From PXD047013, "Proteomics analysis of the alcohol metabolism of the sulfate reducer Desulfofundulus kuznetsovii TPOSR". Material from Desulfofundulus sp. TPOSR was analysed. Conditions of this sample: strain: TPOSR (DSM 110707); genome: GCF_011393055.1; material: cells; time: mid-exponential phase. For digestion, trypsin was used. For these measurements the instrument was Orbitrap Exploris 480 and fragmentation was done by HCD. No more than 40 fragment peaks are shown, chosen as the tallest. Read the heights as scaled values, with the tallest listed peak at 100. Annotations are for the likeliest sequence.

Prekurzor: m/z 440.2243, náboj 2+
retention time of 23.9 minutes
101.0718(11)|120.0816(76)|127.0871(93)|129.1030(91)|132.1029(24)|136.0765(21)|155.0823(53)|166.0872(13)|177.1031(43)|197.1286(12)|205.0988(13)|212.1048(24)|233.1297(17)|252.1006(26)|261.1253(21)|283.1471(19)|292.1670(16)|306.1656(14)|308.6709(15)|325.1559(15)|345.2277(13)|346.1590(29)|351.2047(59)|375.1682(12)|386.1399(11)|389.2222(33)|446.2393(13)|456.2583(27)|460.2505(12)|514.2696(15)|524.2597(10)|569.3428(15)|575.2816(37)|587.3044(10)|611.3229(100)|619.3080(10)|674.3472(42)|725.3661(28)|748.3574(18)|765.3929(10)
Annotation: 166.0872 (y1 +F) | 351.2047 (y3 +KG) | 514.2696 (y4 +Y) | 611.3229 (y5 +P) | 306.1656 (y5++) | 725.3661 (y6 +N) | 155.0823 (b2 +GP) | 205.0988 (y2-H2O) | 252.1006 (b3-NH3) | 127.0871 (a2) | 212.1048 (internal PN) | 233.1297 (internal PY-CO) | 261.1253 (internal PY) | 292.1670 (internal YK) | 375.1682 (internal NPY) | 389.2222 (internal PYK) | 446.2393 (internal PYKG) | 120.0816 (imm F) | 136.0765 (imm Y)
Top candidate: GPNPYKGF, probability 0.99
Explained intensity: 58%
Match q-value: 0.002
Cleavage: one end was not made by the enzyme